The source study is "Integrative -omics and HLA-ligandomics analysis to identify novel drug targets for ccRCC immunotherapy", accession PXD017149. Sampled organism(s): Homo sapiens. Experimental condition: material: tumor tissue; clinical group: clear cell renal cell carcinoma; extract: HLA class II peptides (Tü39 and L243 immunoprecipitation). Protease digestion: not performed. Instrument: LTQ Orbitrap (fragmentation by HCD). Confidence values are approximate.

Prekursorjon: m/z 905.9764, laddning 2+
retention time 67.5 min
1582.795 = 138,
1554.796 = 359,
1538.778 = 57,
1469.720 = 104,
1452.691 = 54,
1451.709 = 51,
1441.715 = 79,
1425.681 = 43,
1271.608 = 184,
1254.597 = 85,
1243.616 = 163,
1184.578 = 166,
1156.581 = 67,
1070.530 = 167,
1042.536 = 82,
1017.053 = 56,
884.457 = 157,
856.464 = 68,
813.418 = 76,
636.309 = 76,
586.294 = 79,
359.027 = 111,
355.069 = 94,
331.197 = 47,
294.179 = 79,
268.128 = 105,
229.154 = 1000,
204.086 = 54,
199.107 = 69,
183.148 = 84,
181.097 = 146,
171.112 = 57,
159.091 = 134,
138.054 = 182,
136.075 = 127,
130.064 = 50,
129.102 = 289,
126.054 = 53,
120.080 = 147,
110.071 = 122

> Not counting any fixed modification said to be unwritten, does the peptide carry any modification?
Negative.

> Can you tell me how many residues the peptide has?
Number of residues: 16.

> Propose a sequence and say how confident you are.
VNESRINAWNSPTLPI
Confidence: 0.99
Close rivals: none

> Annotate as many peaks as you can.
159.091: W immonium, 171.112: int. PT-CO, 181.097: int. PT-H2O, 199.107: int. PT, 229.154: y2, 586.294: b5, 636.309: b11++, 813.418: b7, 856.464: a8, 884.457: b8, 1042.536: a9, 1070.530: b9, 1156.581: a10, 1184.578: b10, 1243.616: a11, 1271.608: b11, 1441.715: a13, 1451.709: b13-H2O, 1452.691: b13-NH3, 1469.720: b13, 1554.796: a14, 1582.795: b14

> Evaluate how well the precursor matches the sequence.
With a calculated m/z of 905.9759, the error comes to +0.5 ppm.

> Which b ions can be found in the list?
b5, b7, b8, b9, b10, b11, b13 and b14.

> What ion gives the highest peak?
Assignment for m/z 229.154: y2, i.e. the last 2 residues (PI), charge 1+.